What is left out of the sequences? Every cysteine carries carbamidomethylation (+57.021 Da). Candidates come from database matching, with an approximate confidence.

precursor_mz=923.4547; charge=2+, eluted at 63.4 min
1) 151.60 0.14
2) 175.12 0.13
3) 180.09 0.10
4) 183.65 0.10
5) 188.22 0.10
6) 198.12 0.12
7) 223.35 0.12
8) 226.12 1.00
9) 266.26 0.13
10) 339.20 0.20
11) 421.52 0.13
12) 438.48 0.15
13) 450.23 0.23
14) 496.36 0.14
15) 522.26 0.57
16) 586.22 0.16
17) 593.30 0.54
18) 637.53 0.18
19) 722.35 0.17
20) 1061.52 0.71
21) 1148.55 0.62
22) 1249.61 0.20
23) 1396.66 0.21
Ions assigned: y1 = 175.12, internal PQ-CO = 198.12, internal PQ = 226.12, internal LPQ = 339.20, b4 = 450.23, y4 = 522.26, y5 = 593.30, y6 = 722.35, y9 = 1061.52, y10 = 1148.55, y11 = 1249.61, y12 = 1396.66
What it could be:
#1 [Gln->pyro-Glu]-QLPQFTSPELEAPYSR, near certain, 99%
Modifications: cyclisation to pyroglutamate on the N-terminus
Formula: C84H124N20O27
Monoisotopic mass: 1844.8945 Da
Intensity explained: 77%
Backbone bonds with an ion: 8 of 15
Order not shown by the fragments: Q1-Q4, P8-L10, P13-S15

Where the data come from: Sample: Homo sapiens. Sample details: strain: HEK-293; material: cells; method: Q Exactive shotgun LC-MS/MS. The protein sample was treated with trypsin for digestion. Fragmentation method: HCD.